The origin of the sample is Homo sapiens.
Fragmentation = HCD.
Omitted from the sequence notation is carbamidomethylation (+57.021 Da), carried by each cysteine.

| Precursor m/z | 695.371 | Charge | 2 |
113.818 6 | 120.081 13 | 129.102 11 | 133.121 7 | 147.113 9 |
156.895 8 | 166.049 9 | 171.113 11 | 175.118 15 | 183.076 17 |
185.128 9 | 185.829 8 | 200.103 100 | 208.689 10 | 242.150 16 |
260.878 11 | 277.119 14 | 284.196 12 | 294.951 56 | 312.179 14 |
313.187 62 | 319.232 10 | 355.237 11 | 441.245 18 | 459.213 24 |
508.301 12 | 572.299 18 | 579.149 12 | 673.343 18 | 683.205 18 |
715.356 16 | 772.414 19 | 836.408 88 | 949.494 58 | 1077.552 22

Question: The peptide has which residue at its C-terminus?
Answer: R, that is, arginine.

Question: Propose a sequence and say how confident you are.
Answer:
1) AQLQIYTLM[Oxidation]HR (firm, 99%)

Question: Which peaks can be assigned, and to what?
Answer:
  175.12 y1
  183.08 b2-NH3
  200.10 b2
  242.15 int QL
  312.18 y2
  313.19 b3
  355.24 int LQI
  441.25 b4
  459.21 y3
  508.30 y4-CH4SO
  572.30 y4
  673.34 y5
  772.41 y6-CH4SO
  836.41 y6
  949.49 y7
  1077.55 y8

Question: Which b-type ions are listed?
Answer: b2, b3 and b4.

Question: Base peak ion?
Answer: The signal at m/z 200.103 is annotated b2: the first 2 residues (AQ), charge 1+.

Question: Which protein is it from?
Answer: Regulator of G-protein signaling 17 (RGS17, Q9UGC6), residues 174 to 184 (other genes whose proteins hold it: 2).

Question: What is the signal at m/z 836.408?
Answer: m/z 836.408 = y6; the last 6 residues (YTLMHR), charge 1+.